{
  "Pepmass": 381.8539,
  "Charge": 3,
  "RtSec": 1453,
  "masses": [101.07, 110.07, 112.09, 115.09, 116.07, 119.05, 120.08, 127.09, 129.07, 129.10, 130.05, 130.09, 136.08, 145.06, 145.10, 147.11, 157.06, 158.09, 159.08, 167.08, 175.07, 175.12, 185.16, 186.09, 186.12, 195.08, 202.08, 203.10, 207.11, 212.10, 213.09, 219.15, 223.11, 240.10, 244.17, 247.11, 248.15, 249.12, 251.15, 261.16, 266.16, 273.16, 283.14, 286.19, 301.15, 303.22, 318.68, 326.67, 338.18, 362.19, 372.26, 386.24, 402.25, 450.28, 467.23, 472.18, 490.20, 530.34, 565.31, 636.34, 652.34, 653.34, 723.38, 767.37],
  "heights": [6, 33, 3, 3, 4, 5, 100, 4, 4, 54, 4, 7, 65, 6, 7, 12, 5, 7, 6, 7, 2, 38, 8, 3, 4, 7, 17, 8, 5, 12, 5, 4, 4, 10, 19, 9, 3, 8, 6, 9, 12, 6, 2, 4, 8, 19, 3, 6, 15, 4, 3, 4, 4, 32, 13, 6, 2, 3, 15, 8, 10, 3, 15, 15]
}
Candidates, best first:
1) QEYSADFKR [99%]
Formula: C50H74N14O17 | Monoisotopic mass: 1142.5356 Da | Precursor error: +3.7 ppm | Bond coverage: 6 of 8 | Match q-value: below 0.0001 | Protein: Aspartyl/glutamyl-tRNA(Asn/Gln) amidotransferase subunit B (gatB, A0AA87TEE4) | Position in protein: 252-260 | Neutral mass: 1142.540 Da
Peak annotations:
m/z 120.08: imm. F
m/z 136.08: imm. Y
m/z 175.12: y1
m/z 450.28: y3
m/z 303.22: y2
m/z 565.31: y4
m/z 723.38: y6
m/z 240.10: b2-H2O
m/z 636.34: y5
m/z 158.09: y1-NH3
m/z 159.08: int(SA)
m/z 101.07: a1
m/z 286.19: y2-NH3
m/z 362.19: y6++
m/z 112.09: imm. R-NH3
m/z 318.68: y5++
m/z 490.20: b4-H2O

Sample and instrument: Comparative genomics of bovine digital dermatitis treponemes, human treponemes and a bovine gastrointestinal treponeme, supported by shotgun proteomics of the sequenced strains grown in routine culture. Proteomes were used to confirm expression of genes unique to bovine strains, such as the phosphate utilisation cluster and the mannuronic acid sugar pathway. Conditions of this sample: material: cell pellet. Enzyme: trypsin. The peptides were measured on Q Exactive.